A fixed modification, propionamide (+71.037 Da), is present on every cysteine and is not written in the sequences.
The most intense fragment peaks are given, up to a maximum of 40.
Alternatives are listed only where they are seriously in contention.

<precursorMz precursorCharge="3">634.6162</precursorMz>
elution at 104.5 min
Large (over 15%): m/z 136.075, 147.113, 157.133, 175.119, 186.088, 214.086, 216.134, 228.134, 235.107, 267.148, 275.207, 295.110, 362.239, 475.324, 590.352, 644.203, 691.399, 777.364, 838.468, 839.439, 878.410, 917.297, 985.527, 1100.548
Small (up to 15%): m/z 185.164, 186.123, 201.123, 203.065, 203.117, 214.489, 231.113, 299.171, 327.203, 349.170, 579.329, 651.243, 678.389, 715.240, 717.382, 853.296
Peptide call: FM(+15.99)M(+15.99)SDASDFFTDLSKK (0.99)
Modified residues: oxidation on M2 and oxidation on M3 | Theoretical neutral mass: 1900.8223 Da | Error: +2.3 ppm | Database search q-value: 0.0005 | Observed mass: 1900.827 Da
Peak assignments: 147.113 y1; 275.207 y2; 362.239 y3; 475.324 y4; 590.352 y5; 691.399 y6; 838.468 y7; 985.527 y8; 1100.548 y9; 295.110 b2; 644.203 b5; 715.240 b6; 917.297 b8; 231.113 b2-CH4SO; 651.243 b6-CH4SO; 853.296 b8-CH4SO; 201.123 internal LS; 203.065 internal SD; 216.134 internal SK

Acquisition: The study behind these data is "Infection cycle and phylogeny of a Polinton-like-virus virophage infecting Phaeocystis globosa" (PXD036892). The sample: method: Q Exactive HF. The peptides come from proteins digested with trypsin. These are HCD spectra.